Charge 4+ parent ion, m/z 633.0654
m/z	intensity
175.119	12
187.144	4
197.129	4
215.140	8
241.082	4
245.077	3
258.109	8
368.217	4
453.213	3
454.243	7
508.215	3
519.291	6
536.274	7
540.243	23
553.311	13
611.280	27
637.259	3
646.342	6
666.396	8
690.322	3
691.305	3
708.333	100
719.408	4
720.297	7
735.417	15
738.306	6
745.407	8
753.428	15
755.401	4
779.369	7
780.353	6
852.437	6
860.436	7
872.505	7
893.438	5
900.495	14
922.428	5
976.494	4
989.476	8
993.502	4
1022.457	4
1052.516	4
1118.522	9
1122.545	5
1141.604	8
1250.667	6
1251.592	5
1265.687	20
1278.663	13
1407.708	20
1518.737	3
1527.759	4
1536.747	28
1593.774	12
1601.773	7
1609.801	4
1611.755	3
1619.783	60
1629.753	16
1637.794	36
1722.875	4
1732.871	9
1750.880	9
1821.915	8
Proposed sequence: RPAEVLSFPSGHEETLAPASYDR
How sure: near certain, 99%
Other candidates: n/a
Mods: none; Formula: C111H169N31O37; Theoretical neutral mass: 2528.2296 Da; Error: +1.2 ppm; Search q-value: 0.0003; Residues whose order the peaks leave open: R1-E4, P9-G11, Y21-D22
Peaks accounted for: y6 at 708.333, b15-H2O at 1619.783, b15 at 1637.794, b14 at 1536.747, y5 at 611.280, y4 at 540.243, b13 at 1407.708, y15 at 1629.753, b7 at 753.428, b7-H2O at 735.417, b8 at 900.495, b12 at 1278.663, b5 at 553.311, y1 at 175.119, b16-H2O at 1732.871, b16 at 1750.880, int(TL) at 215.140, b17 at 1821.915, b6 at 666.396, b11 at 1141.604, a8 at 872.505, y7 at 779.369, b4 at 454.243, a12 at 1250.667, y11 at 1251.592, y10 at 1122.545, y9 at 993.502, a16 at 1722.875, a15 at 1609.801, int(TL-H2O) at 197.129, int(TL-CO) at 187.144, int(PSGHEE) at 637.259, y15-H2O at 1611.755, y6-H2O at 690.322, int(PSGHE) at 508.215, y6-NH3 at 691.305, b14-H2O at 1518.737, y3 at 453.213

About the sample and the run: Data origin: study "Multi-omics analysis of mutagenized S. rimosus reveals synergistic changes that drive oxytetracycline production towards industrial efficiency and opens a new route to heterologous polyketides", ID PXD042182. The sample was prepared from Streptomyces rimosus subsp. rimosus. Recorded for this sample: material: cells. The sample was digested using trypsin. The instrument was Q Exactive HF. Multiply charged fragments may be listed at their singly charged m/z, since the data were charge-deconvoluted.